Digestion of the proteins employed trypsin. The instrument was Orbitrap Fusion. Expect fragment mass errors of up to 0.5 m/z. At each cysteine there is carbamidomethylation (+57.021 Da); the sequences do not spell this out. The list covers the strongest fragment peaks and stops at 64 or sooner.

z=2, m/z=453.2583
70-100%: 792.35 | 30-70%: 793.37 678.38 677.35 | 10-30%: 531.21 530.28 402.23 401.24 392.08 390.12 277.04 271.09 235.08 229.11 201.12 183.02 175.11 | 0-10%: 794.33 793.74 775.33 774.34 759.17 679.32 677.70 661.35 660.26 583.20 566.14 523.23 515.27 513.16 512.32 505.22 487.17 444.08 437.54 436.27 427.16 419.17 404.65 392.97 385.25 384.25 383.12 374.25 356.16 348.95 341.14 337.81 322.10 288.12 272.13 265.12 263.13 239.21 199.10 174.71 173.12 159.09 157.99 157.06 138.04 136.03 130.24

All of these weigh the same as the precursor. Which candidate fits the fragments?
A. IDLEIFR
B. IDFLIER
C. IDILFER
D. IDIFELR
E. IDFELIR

Answer: E

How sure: very strong, 99%
Peak labels: y1 at 175.11, y2 at 288.12, y3 at 401.24, y4 at 530.28, y5 at 677.35, y6 at 792.35, b2 at 229.11, b4 at 505.22, y1-H2O at 157.06, y2-NH3 at 271.09, y3-NH3 at 384.25, y4-H2O at 512.32, y6-H2O at 774.34, b4-H2O at 487.17, a2 at 201.12, y6+i at 793.37